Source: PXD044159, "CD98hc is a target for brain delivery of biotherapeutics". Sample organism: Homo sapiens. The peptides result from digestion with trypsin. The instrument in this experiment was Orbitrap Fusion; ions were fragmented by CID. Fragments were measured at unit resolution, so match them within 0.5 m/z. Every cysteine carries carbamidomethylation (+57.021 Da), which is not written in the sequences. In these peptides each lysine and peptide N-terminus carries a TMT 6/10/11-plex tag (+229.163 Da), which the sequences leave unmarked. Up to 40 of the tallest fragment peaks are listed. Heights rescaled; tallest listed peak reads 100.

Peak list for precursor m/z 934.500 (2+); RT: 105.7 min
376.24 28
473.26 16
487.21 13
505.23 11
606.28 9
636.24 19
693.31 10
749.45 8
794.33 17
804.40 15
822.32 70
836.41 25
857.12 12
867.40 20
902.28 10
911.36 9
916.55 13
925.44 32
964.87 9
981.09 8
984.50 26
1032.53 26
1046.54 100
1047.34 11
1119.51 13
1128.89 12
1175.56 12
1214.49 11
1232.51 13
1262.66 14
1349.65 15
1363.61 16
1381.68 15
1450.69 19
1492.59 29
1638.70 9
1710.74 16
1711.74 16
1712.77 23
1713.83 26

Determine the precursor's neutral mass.
Subtract 1.00728 from the m/z and multiply the result by 2: 1866.985 Da.

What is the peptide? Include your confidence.
GMTSSEPISIMEK
Posterior probability: 0.99

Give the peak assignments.
1046.54 = y7+; 822.32 = b6+; 925.44 = p-H2O++; 1492.59 = b12+; 376.24 = y1+; 1032.53 = b8+; 836.41 = y5+; 1450.69 = y11+; 636.24 = y3+; 794.33 = a6+; 1363.61 = b11+; 1349.65 = y10+; 804.40 = b6-H2O+; 1262.66 = y9+; 487.21 = y2-H2O+; 1232.51 = b10+; 1119.51 = b9+; 1175.56 = y8+; 1214.49 = b10-H2O+; 505.23 = y2+; 693.31 = b5+; 606.28 = b4+; 749.45 = y4+

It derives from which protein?
Collagen alpha-1(XII) chain (COL12A1, Q99715), residues 409 to 421.

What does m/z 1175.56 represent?
Assignment for m/z 1175.56: y8+, i.e. the last 8 residues (EPISIMEK), charge 1+.